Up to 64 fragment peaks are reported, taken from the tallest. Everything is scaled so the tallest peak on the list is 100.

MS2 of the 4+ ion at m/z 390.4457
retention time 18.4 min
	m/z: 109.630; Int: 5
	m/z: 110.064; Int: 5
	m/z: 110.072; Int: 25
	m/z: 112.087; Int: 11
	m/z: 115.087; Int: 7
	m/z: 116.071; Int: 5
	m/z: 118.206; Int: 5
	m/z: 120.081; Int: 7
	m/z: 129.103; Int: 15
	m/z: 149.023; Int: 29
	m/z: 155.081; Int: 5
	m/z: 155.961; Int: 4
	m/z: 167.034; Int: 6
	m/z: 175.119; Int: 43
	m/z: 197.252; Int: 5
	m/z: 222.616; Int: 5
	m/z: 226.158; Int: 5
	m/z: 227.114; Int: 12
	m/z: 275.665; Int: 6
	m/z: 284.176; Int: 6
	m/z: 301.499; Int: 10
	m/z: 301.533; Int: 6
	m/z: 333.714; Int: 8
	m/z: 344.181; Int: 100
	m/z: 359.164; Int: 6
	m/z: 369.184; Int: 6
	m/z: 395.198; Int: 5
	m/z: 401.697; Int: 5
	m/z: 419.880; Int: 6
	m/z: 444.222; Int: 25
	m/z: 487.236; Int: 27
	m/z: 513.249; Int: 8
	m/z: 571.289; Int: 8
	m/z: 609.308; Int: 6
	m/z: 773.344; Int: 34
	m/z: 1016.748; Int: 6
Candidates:
- VSDREGLDSRPGDR - probable
Modified residues: none; Calculated monoisotopic mass: 1557.7495 Da; Mass error: +2.7 ppm; Bond coverage: 6 of 13
Annotation: R-NH3 immonium = 112.087, internal PG = 155.081, y1 = 175.119, y4++ = 222.616, y6++ = 344.181, y7++ = 401.697, y11+++ = 419.880, y4 = 444.222, y13+++ = 487.236

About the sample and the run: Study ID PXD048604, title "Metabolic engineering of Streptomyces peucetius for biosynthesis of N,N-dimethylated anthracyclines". Sample organism: Streptomyces peucetius subsp. caesius. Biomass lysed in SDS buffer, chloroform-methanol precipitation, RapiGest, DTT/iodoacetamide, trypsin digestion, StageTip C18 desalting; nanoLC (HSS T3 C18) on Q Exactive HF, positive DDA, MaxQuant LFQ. The enzyme used for digestion was trypsin. Mass spectrometer: Q Exactive HF. Fragmentation method: HCD.